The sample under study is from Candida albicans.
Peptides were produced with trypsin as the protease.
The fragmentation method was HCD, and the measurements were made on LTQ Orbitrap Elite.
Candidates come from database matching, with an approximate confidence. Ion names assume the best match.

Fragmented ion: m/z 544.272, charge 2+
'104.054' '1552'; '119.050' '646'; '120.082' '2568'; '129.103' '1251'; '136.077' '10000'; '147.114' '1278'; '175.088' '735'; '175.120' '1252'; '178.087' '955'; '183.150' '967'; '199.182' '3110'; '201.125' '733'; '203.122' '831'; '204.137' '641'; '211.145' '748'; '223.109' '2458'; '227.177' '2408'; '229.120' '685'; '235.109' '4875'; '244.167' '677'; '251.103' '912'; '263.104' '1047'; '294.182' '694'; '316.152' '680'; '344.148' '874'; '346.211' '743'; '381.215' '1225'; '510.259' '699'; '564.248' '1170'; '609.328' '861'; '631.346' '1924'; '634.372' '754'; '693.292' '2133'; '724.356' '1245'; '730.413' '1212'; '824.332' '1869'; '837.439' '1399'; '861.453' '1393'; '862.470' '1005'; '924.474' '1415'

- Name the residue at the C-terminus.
  K = lysine.

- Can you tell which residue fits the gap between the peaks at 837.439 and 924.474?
  Measured gap 87.035 versus residue mass 87.032: a match to serine (S).

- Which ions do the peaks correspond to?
  120.082 F immonium, 129.103 y1-H2O, 136.077 Y immonium, 147.114 y1, 201.125 internal SL, 223.109 a2, 229.120 internal LD, 235.109 internal SF, 251.103 b2, 294.182 y2, 316.152 internal SLD, 344.148 internal DVE, 381.215 y3, 510.259 y4, 609.328 y5, 724.356 y6, 837.439 y7, 924.474 y8

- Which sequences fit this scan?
  YSLDVESFK
Confidence in the match: very strong, 99%

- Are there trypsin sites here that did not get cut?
  No missed sites.

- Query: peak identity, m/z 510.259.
  The signal at m/z 510.259 is annotated y4: the last 4 residues (ESFK), charge 1+.